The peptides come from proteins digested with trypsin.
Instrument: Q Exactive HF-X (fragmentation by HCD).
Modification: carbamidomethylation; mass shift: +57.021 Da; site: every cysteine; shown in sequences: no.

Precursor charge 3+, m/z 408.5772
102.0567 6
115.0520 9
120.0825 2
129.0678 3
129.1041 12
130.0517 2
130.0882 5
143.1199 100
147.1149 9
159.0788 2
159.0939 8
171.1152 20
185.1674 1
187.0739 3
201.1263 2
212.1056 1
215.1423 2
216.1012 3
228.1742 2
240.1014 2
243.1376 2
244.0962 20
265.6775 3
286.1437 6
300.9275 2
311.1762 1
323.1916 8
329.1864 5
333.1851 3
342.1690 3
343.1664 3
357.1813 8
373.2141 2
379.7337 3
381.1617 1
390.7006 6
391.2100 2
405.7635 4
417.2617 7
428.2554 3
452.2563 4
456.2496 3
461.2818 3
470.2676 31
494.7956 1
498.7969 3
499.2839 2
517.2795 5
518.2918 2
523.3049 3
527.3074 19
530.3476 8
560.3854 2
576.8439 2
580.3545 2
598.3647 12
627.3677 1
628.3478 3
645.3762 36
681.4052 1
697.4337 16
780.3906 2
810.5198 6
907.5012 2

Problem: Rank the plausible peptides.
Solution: AVGGEIVKPPEK 99%

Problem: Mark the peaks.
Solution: 147.1149 is y_1 +K, 373.2141 is y_3 +PE, 470.2676 is y_4 +P, 598.3647 is y_5 +K, 697.4337 is y_6 +V, 810.5198 is y_7 +I, 405.7635 is y_7^2+, 498.7969 is y_9^2+ +GE, 527.3074 is y_10^2+ +G, 576.8439 is y_11^2+ +V, 171.1152 is b_2 +AV, 129.1041 is y_1-H2O, 130.0882 is y_1-NH3, 452.2563 is y_4-H2O, 580.3545 is y_5-H2O, 461.2818 is y_8-H2O^2+, 143.1199 is a_2, 115.0520 is internal-GG, 159.0788 is internal-GE-CO, 187.0739 is internal-GE, 215.1423 is internal-EI-CO, 228.1742 is internal-VK, 243.1376 is internal-EI, 244.0962 is internal-GGE, 343.1664 is internal-VGGE, 357.1813 is internal-GGEI, 102.0567 is immonium E

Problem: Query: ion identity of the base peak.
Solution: The ion a_2 accounts for m/z 143.1199: the first 2 residues (AV), charge 1+, minus CO.

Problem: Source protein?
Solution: VOC family protein (CKN69_10730, A0A2R8A185, Carnobacterium divergens), residues 96 to 107.

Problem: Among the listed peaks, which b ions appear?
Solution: b2.

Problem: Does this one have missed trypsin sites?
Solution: None were missed.